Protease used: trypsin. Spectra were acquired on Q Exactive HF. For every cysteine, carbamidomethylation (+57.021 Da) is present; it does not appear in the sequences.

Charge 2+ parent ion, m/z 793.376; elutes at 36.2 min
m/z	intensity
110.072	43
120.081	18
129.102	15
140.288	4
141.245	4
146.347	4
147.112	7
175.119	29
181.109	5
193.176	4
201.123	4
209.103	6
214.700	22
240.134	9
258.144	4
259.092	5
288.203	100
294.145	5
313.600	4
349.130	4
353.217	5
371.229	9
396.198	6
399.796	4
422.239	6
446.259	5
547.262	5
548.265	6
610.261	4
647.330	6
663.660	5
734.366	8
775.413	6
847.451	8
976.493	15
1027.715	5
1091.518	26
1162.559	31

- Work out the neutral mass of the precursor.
  Using (m/z − 1.00728) × 2, the mass is 1584.737 Da.

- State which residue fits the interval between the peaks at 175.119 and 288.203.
  Gap 113.084: leucine or isoleucine (L/I), residue mass 113.084.

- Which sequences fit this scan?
    SAQHADEITTEDLR - almost certain, 99%

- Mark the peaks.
  175.119  y1
288.203  y2
734.366  y6
847.451  y7
976.493  y8
1091.518  y9
1162.559  y10
610.261  b6
181.109  HA-CO internal
209.103  HA internal
110.072  immonium H

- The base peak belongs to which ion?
  The ion y2 accounts for m/z 288.203: the last 2 residues (LR), charge 1+.